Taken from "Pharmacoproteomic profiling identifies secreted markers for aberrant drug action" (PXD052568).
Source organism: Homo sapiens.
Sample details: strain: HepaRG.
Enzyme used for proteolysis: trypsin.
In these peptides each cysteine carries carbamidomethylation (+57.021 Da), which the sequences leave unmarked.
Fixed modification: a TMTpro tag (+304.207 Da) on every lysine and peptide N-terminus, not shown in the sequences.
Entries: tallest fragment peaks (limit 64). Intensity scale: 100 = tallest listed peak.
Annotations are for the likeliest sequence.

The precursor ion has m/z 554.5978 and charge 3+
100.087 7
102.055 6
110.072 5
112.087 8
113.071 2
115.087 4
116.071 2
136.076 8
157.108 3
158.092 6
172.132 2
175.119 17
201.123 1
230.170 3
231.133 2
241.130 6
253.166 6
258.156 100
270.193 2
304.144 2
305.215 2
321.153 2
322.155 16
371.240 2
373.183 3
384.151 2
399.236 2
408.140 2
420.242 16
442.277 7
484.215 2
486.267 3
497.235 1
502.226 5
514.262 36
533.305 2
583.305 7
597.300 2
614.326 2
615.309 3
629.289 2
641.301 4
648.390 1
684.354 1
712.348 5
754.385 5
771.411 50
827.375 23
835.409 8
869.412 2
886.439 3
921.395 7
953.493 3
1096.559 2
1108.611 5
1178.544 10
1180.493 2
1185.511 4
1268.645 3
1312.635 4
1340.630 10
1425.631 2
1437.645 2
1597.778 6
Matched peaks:
175.119 → y1
322.155 → y2
835.409 → y6
420.242 → b1
583.305 → b2
712.348 → b3
827.375 → b4
1096.559 → b6
1340.630 → b8
157.108 → y1-H2O
158.092 → y1-NH3
258.156 → y2-CH4SO
304.144 → y2-H2O
373.183 → y3-CH4SO
502.226 → y4-CH4SO
771.411 → y6-CH4SO
886.439 → y7-CH4SO
1178.544 → y9-CH4SO
684.354 → a3
1312.635 → a8
399.236 → internal LRE
408.140 → internal YED
514.262 → internal EDLR
102.055 → imm. E
112.087 → imm. R-NH3
136.076 → imm. Y
305.215 → tag ion
Shortlist:
#1 DYEDLREDM[Oxidation]R - 99%
PTMs: oxidation on M9 | Elemental formula: C62[13C]7H109N17[15N]2O26S | Precursor error: +1.7 ppm | Share of listed intensity explained: 75% | Cleavages seen: 7 of 9 | Protein match: Laminin subunit gamma-1 (LAMC1, P11047) | Organism: Homo sapiens